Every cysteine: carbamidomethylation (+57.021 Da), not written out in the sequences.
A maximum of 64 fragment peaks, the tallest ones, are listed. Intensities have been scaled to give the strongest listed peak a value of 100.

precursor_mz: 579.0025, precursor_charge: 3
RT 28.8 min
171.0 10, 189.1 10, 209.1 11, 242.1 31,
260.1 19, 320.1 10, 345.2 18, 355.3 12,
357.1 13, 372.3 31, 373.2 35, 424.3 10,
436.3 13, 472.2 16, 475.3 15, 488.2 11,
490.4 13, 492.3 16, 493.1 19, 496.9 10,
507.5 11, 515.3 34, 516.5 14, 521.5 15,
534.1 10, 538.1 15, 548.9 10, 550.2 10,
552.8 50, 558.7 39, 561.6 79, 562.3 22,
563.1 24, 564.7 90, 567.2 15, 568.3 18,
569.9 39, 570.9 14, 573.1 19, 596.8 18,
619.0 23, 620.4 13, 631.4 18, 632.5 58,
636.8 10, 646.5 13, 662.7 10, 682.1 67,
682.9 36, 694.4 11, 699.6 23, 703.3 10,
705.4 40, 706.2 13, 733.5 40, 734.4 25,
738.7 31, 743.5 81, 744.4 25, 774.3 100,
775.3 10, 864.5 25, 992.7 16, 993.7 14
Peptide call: STAIVAAHLKPGVSVER
Match confidence: 99%
Share of listed intensity explained: 45% | Bonds covered: 11 of 16 | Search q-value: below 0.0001 | Organism: Cutibacterium granulosum | Measured neutral mass: 1733.986 Da | Order not fixed by the main ion series: H8-L9, G12-V13, S14-R17
Peak identities: 490.4 (y_4); 646.5 (y_6); 743.5 (y_7); 372.3 (y_7 2+); 436.3 (y_8 2+); 561.6 (y_10 2+); 596.8 (y_11 2+); 632.5 (y_12 2+); 682.1 (y_13 2+); 738.7 (y_14 2+); 774.3 (y_15 2+); 550.2 (y_16 3+); 189.1 (b_2); 260.1 (b_3); 373.2 (b_4); 864.5 (b_9); 992.7 (b_10); 496.9 (b_10 2+); 242.1 (b_3-H2O); 355.3 (b_4-H2O); 472.2 (b_5 or y_4-H2O); 744.4 (y_7 isotope)

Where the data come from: The sample was taken from Cutibacterium granulosum DSM 20700. The peptides come from proteins digested with trypsin. MS2 spectra: CID, acquired on Orbitrap Fusion Lumos. Fragments were measured at unit resolution, so match them within 0.5 m/z.